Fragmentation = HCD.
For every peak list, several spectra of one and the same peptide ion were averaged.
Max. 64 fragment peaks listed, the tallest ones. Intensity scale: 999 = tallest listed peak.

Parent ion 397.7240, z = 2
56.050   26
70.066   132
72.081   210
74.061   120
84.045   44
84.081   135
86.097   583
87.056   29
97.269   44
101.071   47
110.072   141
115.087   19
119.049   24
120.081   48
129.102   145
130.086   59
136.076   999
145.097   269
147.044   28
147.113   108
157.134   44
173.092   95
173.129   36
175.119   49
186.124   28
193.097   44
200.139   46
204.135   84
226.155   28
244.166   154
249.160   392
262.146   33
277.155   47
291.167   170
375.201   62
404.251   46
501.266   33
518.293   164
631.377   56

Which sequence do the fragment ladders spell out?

The 2+ precursor at m/z 397.7240 corresponds to a neutral mass of 793.433 Da.

Stepping through the y ions from the C-terminus, beginning from water plus a proton (19.018):
y1 147.113: +128.095 = K
y2 204.135: +57.022 = G
y3 291.167: +87.032 = S
y4 404.251: +113.084 = L/I
y5 518.293: +114.042 = N
y6 631.377: +113.084 = L/I
End of the y ladder to MH+: 163.06 = Y

The match is YLNLSGK (calculated mass 793.433 Da). These steps cannot tell L from I.

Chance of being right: 99%
Peaks accounted for: {"imm(K-NH3)": 84.08, "imm(L/I)": 86.10, "imm(N)": 87.06, "y1-H2O": 129.10, "y1-NH3": 130.09, "imm(Y)": 136.08, "y1": 147.11, "y2-H2O": 186.12, "y2": 204.14, "a2": 249.16, "b2": 277.16, "y3": 291.17, "y4": 404.25, "y5-NH3": 501.27, "y5": 518.29, "y6": 631.38}